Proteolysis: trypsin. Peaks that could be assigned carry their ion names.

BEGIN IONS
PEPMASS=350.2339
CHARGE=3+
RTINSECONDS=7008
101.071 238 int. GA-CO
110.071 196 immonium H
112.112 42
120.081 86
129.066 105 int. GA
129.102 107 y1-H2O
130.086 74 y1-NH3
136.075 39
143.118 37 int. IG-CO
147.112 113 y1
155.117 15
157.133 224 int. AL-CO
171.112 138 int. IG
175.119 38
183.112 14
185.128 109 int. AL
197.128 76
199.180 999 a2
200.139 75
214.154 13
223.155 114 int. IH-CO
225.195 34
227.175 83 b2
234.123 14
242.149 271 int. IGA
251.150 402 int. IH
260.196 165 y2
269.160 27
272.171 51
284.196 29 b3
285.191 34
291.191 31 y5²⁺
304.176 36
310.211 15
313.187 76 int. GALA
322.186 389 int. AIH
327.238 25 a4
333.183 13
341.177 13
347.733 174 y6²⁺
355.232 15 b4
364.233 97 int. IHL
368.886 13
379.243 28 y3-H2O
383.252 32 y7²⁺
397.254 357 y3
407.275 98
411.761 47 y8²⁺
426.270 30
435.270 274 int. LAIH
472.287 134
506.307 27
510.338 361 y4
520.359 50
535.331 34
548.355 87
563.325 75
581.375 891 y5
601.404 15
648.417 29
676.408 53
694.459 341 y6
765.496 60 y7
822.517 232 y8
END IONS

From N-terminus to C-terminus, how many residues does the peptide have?
It has 10 residues.

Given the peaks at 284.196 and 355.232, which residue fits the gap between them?
Between the peaks lies a gap of 71.036, matching alanine (A), for which the residue mass is 71.037.

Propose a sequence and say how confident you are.
LIGALAIHLK (99%)

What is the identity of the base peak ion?
m/z 199.180 represents a2, namely the first 2 residues (LI), charge 1+, minus CO.